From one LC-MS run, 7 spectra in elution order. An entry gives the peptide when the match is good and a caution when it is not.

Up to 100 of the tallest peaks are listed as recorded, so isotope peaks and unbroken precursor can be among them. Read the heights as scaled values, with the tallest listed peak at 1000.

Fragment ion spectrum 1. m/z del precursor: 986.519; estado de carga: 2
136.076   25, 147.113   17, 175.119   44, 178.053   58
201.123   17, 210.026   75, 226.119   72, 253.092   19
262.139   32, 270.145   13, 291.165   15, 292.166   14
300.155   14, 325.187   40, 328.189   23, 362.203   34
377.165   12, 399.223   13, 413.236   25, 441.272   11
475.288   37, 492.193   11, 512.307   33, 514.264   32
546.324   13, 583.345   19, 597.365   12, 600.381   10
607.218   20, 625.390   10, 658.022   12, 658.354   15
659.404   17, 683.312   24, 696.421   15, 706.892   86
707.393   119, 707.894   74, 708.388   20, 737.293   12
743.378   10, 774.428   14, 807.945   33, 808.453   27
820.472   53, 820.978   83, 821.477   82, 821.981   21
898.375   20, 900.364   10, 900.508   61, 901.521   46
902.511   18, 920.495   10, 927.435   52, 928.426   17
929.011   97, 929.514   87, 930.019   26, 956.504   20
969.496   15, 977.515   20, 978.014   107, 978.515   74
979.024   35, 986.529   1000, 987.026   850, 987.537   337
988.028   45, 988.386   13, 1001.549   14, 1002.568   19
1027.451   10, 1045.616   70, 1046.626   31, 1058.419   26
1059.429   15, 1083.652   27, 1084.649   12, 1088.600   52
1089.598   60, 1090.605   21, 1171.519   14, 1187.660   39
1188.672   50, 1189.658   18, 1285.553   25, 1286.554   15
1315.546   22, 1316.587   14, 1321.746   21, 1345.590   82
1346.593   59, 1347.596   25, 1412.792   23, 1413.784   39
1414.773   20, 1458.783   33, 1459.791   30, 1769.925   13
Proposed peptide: DLERHFEPYGKIVNVR
Confidence in the match: very high
Monoisotopic mass: 1971.0326 Da; Explained intensity: 51%; Bonds covered: 8 of 15; Stretches of unproven order: L2-E3, F6-E7, P8-K11, V13-V15
Assignments:
- prec^2, 986.53
- prec^2 13C, 987.03
- prec-NH3^2, 978.01
- y15^2, 929.01
- y15^2 13C, 929.51
- prec-NH3^2 13C, 978.52
- y9, 1045.62
- b7, 927.44
- y1, 175.12
- prec-NH3^2 13C2, 979.02
- y13^2, 807.95
- y12, 1458.78
- b4, 514.26
- y9 13C, 1046.63
- y12 13C, 1459.79
- y13^2 13C, 808.45
- y15^2 13C2, 930.02
- imm(Y), 136.08
- y11, 1321.75
- prec-H2O^2, 977.52
- a2, 201.12
- b12^2, 743.38
- y15-NH3^2, 920.50
- y5, 600.38

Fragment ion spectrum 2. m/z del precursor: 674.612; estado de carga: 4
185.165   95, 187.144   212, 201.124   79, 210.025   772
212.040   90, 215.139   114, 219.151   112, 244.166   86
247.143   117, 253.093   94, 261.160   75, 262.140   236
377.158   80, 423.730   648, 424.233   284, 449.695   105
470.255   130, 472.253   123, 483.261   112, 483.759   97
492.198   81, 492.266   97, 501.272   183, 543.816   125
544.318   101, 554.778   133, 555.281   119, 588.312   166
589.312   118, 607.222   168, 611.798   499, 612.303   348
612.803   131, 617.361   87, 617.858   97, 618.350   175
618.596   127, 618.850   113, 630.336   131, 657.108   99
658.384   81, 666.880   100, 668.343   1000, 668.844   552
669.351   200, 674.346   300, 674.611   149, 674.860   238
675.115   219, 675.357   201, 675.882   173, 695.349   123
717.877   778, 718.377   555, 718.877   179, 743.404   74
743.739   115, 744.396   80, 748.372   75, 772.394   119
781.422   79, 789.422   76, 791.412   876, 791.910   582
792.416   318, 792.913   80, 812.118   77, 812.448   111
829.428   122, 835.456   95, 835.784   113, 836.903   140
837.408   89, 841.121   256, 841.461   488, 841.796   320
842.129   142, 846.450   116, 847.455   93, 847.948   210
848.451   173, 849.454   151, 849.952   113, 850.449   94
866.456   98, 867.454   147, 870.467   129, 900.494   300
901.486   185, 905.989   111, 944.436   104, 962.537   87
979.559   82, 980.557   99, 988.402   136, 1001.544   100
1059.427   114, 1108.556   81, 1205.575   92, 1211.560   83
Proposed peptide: SSSGLRPSKTLFVINFDAQNTRTR
Confidence in the match: very high
Monoisotopic mass: 2694.4202 Da; Explained intensity: 64%; Bonds covered: 12 of 23; Stretches of unproven order: G4-R6, P7-S8, F16-D17, A18-T23
Assignments:
- y11^2, 668.34
- y13^2, 791.41
- y12^2, 717.88
- y7^2, 423.73
- y13^2 13C, 791.91
- y12^2 13C, 718.38
- y11^2 13C, 668.84
- y10^2, 611.80
- b23^3 13C, 841.46
- y10^2 13C, 612.30
- b23^3 13C2, 841.80
- y13^2 13C2, 792.42
- b9, 900.49
- y7^2 13C, 424.23
- b23^3, 841.12
- prec^4 13C, 674.86
- prec^4 13C2, 675.12
- int(TL-CO), 187.14
- y14^2, 847.95
- y11^2 13C2, 669.35
- b10^2, 501.27
- y12^2 13C2, 718.88
- y14^2 13C, 848.45
- b6, 588.31
- prec^4, 674.61
- b23^3 13C3, 842.13
- y9^2, 554.78
- y10^2 13C2, 612.80
- y5-NH3, 630.34
- y7-NH3, 829.43
- y9^2 13C, 555.28
- b8, 772.39
- b6 13C, 589.31
- int(FV), 247.14
- y7, 846.45
- int(TL), 215.14
- int(FV-CO), 219.15
- y21^3 13C, 812.45
- b10, 1001.54
- b10-H2O^2, 492.27
- y7 13C, 847.46
- y10-NH3, 1205.58
- y16^2, 962.54
- y9, 1108.56
- y13^2 13C3, 792.91
- a8, 744.40
- y21^3, 812.12
- int(LF), 261.16

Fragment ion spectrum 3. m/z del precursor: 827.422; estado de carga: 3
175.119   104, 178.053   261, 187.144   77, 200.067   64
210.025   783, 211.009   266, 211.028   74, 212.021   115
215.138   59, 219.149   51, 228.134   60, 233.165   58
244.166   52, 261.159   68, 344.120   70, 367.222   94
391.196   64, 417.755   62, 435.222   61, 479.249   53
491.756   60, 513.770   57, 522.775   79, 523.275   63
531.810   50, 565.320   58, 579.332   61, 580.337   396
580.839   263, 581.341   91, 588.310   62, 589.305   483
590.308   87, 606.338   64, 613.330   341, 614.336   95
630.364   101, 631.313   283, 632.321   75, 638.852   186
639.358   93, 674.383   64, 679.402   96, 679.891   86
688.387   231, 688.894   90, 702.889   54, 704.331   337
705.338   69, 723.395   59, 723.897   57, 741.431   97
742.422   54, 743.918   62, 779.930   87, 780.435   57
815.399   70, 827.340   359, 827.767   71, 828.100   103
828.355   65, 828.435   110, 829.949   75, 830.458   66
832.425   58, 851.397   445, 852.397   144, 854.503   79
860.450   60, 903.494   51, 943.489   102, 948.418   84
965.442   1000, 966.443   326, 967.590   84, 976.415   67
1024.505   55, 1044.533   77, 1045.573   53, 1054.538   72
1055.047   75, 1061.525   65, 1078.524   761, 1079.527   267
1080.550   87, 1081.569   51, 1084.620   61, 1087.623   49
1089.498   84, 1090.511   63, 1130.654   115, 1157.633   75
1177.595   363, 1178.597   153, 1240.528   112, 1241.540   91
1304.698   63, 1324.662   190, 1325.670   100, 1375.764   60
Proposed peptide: FGNLGPAC[Carbamidomethyl]C[Carbamidomethyl]KAFLDAKVNC[Carbamidomethyl]IPK
Confidence in the match: low
Could also be: AVC[Carbamidomethyl]MISNSTSVAEKENSQRLVR selected as M+1, very low
Assignments for the leading candidate:
- y5, 631.31
- y12^2, 688.39
- y12^2 13C, 688.89
- y9^2, 522.78
- y9, 1044.53
- y10, 1157.63
- y5 13C, 632.32
- y9^2 13C, 523.28
- y11, 1304.70
- y13-NH3^2, 743.92
- y10^2, 579.33
- y12, 1375.76
- y14^2, 832.43
- y9-H2O^2, 513.77
- y2, 244.17
- y19^2, 1081.57

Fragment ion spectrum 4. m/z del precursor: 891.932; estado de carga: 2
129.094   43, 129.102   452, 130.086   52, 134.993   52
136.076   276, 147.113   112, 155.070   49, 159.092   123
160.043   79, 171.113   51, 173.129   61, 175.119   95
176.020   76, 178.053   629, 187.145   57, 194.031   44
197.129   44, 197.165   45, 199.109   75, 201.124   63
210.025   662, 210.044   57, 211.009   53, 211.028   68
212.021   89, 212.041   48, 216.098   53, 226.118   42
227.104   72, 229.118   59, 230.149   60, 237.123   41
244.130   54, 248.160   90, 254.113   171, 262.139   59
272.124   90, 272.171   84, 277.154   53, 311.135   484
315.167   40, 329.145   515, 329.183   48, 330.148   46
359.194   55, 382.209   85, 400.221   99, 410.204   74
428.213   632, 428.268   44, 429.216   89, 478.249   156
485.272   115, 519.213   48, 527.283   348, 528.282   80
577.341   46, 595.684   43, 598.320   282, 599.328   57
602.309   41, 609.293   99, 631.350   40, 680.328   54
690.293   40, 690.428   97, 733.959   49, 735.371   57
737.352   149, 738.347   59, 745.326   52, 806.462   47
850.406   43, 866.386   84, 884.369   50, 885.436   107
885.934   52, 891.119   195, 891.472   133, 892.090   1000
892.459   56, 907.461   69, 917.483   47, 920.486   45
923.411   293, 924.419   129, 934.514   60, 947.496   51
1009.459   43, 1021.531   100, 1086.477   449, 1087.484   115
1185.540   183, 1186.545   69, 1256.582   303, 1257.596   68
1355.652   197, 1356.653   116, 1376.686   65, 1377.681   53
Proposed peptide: [Acetyl]-AGTGVVAVYGEGAMTETK
Confidence in the match: very high
Monoisotopic mass: 1781.8506 Da; Explained intensity: 52%; Bonds covered: 14 of 17; Stretches of unproven order: A1-T3, T15-E16
Assignments:
- b5, 428.21
- b4, 329.15
- b4-H2O, 311.14
- y1-H2O, 129.10
- y10, 1086.48
- b6, 527.28
- y12, 1256.58
- y9, 923.41
- b7, 598.32
- imm(Y), 136.08
- y13, 1355.65
- y11, 1185.54
- b3-H2O, 254.11
- y4, 478.25
- y7, 737.35
- y9 13C, 924.42
- y13 13C, 1356.65
- y10 13C, 1087.48
- y1, 147.11
- a5, 400.22
- y5, 609.29
- b3, 272.12
- y2, 248.16
- b5 13C, 429.22
- y8, 866.39
- b6 13C, 528.28
- b5-H2O, 410.20
- y11 13C, 1186.55
- y2-H2O, 230.15
- b7 13C, 599.33
- y3-H2O, 359.19
- y6, 680.33
- a3, 244.13
- int(GTG), 216.10
- y1-NH3, 130.09
- int(VA), 171.11
- b4 13C, 330.15
- int(GTGV), 315.17

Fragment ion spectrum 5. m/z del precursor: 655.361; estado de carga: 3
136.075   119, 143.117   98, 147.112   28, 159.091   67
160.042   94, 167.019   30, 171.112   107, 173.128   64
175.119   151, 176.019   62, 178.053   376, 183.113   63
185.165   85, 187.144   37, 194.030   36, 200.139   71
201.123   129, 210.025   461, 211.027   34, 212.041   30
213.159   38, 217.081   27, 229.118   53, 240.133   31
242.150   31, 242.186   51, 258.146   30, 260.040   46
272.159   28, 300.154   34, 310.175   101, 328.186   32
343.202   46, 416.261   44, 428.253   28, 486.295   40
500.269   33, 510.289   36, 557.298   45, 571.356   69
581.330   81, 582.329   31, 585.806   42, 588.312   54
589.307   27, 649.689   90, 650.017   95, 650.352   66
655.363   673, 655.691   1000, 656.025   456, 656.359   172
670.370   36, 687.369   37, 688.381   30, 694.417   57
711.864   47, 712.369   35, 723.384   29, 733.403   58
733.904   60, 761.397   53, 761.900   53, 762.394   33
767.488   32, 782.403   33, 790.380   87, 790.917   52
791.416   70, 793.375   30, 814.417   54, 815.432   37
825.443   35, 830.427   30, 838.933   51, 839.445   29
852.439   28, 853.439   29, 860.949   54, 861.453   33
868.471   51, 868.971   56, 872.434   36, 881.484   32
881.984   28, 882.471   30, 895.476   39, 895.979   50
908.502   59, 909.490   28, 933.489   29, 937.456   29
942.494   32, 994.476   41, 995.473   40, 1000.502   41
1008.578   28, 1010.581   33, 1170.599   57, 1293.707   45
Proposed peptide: NLRDAGYFGWNRLLLR
Confidence in the match: high
Monoisotopic mass: 1963.0540 Da; Explained intensity: 17%; Bonds covered: 6 of 15; Stretches of unproven order: N1-R3, A5-Y7, F8-G9, W10-L14
Assignments:
- y1, 175.12
- imm(Y), 136.08
- prec-NH3^3 13C, 650.02
- prec-NH3^3, 649.69
- b7, 790.38
- a2, 200.14
- y13^2 13C, 791.42
- imm(W), 159.09
- prec-NH3^3 13C2, 650.35
- y12^2 13C, 733.90
- y12^2, 733.40
- y13^2, 790.92
- b14^2, 838.93
- b15^2 13C, 895.98
- b9, 994.48
- b9 13C, 995.47
- b15^2, 895.48
- y8-NH3, 1010.58
- y6-NH3, 767.49
- b14-NH3^2, 830.43
Apparently also in the isolation window: VAEEKLGSQLDVLASIKY/3 at m/z 655.03, with b2 171.11, b3 300.15, y2 310.18, y4 510.29, y5 581.33, b6 670.37, y8 908.50, b11 1170.60, y12 1293.71

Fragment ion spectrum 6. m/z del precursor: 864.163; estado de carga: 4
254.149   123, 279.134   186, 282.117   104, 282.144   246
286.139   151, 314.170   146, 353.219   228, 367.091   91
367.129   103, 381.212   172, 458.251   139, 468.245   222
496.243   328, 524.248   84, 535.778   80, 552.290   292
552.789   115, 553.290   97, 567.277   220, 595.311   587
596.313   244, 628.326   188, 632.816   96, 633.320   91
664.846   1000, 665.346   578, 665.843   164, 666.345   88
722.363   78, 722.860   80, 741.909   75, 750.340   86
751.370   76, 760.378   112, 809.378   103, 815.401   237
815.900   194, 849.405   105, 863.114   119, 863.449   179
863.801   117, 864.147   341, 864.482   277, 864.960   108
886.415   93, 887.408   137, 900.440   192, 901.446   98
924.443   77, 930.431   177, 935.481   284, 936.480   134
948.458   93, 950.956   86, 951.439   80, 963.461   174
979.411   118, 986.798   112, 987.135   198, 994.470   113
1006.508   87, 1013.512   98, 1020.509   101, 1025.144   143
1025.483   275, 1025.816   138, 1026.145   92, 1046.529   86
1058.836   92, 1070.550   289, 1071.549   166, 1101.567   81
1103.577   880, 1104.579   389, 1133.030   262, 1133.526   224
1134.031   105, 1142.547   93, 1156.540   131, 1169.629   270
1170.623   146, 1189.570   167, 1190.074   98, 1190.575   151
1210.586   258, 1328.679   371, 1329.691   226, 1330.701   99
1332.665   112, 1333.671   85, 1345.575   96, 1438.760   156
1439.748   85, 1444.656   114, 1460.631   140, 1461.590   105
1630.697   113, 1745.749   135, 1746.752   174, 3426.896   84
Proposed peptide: [Gln->pyro-Glu]-QAVVDAVESGHIGGYSGDVWDPQPAPKDHPWR
Confidence in the match: high
Monoisotopic mass: 3452.6174 Da; Explained intensity: 59%; Bonds covered: 15 of 31; Stretches of unproven order: Q1-V3, V7-I12, G13-Y15, G17-V19, P22-Q23, P26-D28, P30-R32
Assignments:
- y11^2, 664.85
- y9, 1103.58
- y4, 595.31
- y11^2 13C, 665.35
- y9 13C, 1104.58
- y11, 1328.68
- b5, 496.24
- y9^2, 552.29
- y7, 935.48
- y28^3 13C, 1025.48
- y20^2, 1133.03
- b3, 282.14
- y4 13C, 596.31
- y13^2, 815.40
- a4, 353.22
- y11 13C, 1329.69
- y20^2 13C, 1133.53
- y7^2, 468.25
- b6, 567.28
- y27^3 13C, 987.14
- y13^2 13C, 815.90
- b4, 381.21
- b12, 1189.57
- y11^2 13C2, 665.84
- int(VDA), 286.14
- b12 13C, 1190.58
- int(VVD), 314.17
- y28^3, 1025.14
- y3, 458.25
- y28^3 13C2, 1025.82
- y7 13C, 936.48
- a3, 254.15
- y9^2 13C, 552.79
- y17^2, 994.47
- y27^3, 986.80
- y20^2 13C2, 1134.03
- int(SGH), 282.12
- y11 13C2, 1330.70
- y9^2 13C2, 553.29
- y28^3 13C3, 1026.15
- y11^2 13C3, 666.35
- y8, 1006.51
- y16^2, 950.96
- y12^2 13C, 722.86
- y12^2, 722.36

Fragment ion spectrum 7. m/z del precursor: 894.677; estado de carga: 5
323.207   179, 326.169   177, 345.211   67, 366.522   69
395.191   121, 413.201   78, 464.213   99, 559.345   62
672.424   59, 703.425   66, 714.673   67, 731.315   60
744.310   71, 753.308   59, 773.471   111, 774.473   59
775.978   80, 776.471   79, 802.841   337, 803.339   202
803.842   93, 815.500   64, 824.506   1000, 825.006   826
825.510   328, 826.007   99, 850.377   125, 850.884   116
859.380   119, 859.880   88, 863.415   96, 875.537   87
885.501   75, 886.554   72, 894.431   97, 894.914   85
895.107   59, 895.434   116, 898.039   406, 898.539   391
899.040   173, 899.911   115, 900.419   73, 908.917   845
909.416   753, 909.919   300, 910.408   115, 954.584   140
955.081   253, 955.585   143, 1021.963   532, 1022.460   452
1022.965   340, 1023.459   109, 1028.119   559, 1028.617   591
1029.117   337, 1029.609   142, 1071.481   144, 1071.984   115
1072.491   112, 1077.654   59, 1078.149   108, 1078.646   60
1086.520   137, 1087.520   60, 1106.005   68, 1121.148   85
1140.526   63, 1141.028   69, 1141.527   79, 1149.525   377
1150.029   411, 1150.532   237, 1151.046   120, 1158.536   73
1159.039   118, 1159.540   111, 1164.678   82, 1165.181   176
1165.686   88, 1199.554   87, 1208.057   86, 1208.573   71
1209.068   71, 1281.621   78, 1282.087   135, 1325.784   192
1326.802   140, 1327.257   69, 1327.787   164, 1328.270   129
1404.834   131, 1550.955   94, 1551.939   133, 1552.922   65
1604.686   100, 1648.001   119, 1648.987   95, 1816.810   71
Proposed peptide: IVPRDC[Carbamidomethyl]GC[Carbamidomethyl]KPC[Carbamidomethyl]IC[Carbamidomethyl]TVPEVSSVFIFPPKPKDVLTITLTPK
Confidence in the match: very high
Monoisotopic mass: 4468.3395 Da; Explained intensity: 80%; Bonds covered: 19 of 38; Stretches of unproven order: I1-K9, C11-T14, P16-E17, P26-K27, P28-V31, T35-L36, T37-K39
Assignments:
- y15^2, 824.51
- b15^2, 908.92
- y15^2 13C, 825.01
- b15^2 13C, 909.42
- y18^2 13C, 1028.62
- y18^2, 1028.12
- b17^2, 1021.96
- b17^2 13C, 1022.46
- b20-H2O^2 13C, 1150.03
- y16^2, 898.04
- y16^2 13C, 898.54
- b20-H2O^2, 1149.53
- b17^2 13C2, 1022.97
- y18^2 13C2, 1029.12
- y15^2 13C2, 825.51
- b15^2 13C2, 909.92
- y17^2 13C, 955.08
- b20-H2O^2 13C2, 1150.53
- y12, 1325.78
- int(PPK), 323.21
- int(VPE), 326.17
- y21^2 13C, 1165.18
- y16^2 13C2, 899.04
- b18^2, 1071.48
- y17^2 13C2, 955.59
- y17^2, 954.58
- b9, 1086.52
- b14-H2O^2, 850.38
- b10^3, 395.19
- b14^2, 859.38
- y15, 1648.00
- b20^2 13C, 1159.04
- b14-H2O^2 13C, 850.88
- b15-H2O^2, 899.91
- b18^2 13C, 1071.98
- b18^2 13C2, 1072.49
- y7, 773.47
- b20^2 13C2, 1159.54
- b17^2 13C3, 1023.46
- y19^2 13C, 1078.15
- y15^2 13C3, 826.01
- y14, 1550.96
- b14^2 13C, 859.88
- y21^2 13C2, 1165.69
- b21-NH3^2, 1199.55
- b21^2, 1208.06
- y20^2, 1121.15
- y21^2, 1164.68
- y14^2, 775.98
- b22^2, 1281.62
- int(PEVS), 413.20
- b20^2, 1158.54
- b15-H2O^2 13C, 900.42
- y8, 886.55
- b15, 1816.81
- y24^2, 1327.26
- b19-H2O^2, 1106.01
- y3, 345.21
- b18^3, 714.67
- y15-H2O^2, 815.50
- y5, 559.35
- y19^2 13C2, 1078.65
- int(PC[Carbamidomethyl]IC[Carbamidomethyl]TV), 731.32
- b9 13C, 1087.52
- y6, 672.42
- y19^2, 1077.65
- y7 13C, 774.47

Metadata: Species sampled: Arabidopsis thaliana. Sample conditions: strain: Col-0; material: seedlings; time: 2 weeks old. Digestion protease: trypsin. Acquisition details: instrument Q Exactive, fragmentation HCD.